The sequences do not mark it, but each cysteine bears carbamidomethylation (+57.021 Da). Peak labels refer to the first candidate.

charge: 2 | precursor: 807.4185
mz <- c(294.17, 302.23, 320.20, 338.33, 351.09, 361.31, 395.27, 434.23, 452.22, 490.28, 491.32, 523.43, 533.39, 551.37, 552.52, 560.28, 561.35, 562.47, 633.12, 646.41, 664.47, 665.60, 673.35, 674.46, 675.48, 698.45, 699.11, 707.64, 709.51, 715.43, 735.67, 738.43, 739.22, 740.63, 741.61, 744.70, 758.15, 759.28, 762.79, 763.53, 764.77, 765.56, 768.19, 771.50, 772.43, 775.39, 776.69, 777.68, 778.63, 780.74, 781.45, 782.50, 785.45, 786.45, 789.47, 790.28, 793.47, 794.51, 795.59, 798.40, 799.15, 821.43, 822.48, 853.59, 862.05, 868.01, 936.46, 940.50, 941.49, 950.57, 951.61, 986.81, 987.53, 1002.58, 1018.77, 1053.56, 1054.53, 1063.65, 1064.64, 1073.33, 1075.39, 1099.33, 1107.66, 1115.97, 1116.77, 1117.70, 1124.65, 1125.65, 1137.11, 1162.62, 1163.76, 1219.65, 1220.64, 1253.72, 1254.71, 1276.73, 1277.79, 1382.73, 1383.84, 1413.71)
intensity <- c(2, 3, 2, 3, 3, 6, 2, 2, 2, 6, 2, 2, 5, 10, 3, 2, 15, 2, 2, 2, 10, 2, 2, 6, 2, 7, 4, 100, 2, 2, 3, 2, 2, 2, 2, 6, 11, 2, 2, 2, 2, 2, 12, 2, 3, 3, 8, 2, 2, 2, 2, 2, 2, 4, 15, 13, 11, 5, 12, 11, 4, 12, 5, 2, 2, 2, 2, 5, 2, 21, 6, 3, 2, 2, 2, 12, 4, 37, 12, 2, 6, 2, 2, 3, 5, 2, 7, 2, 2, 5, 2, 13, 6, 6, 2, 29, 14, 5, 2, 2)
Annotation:
361.31: y3
490.28: y4
561.35: y5
674.46: y6
821.43: y7
950.57: y8
1063.65: y9
1162.62: y10
1219.65: y11
1276.73: y12
707.64: y13^2+
758.15: y14^2+
338.33: b3
395.27: b4
551.37: b6
664.47: b7
793.47: b8
940.50: b9
1053.56: b10
1124.65: b11
1253.72: b12
1382.73: b13
320.20: b3-H2O
533.39: b6-H2O
775.39: b8-H2O
798.40: precursor-H2O^2+
491.32: y4 isotope
552.52: b6 isotope
562.47: y5 isotope
665.60: b7 isotope
675.48: y6 isotope
794.51: b8 isotope
822.48: y7 isotope
941.49: b9 isotope
951.61: y8 isotope
1054.53: b10 isotope
1064.64: y9 isotope
1125.65: b11 isotope
1163.76: y10 isotope
1220.64: y11 isotope
1254.71: b12 isotope
1277.79: y12 isotope
1383.84: b13 isotope
Hits:
#1 VTHGGVLEFIAEEGR - 99%
Modified residues: none
Formula: C71H112N20O23
Mass error: +0.9 ppm
Protein's organism: Saccharomyces cerevisiae
Observed mass: 1612.822 Da

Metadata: The sample material stems from Saccharomyces cerevisiae. Sample conditions: run type: fraction series; material: daughter cells; time: one synchronized cell cycle from virgin G1 cells; fraction: 6. Peptides were produced with trypsin as the protease. Spectra were acquired on LTQ Orbitrap. Fragment masses are of low resolution, good to about 0.5 m/z.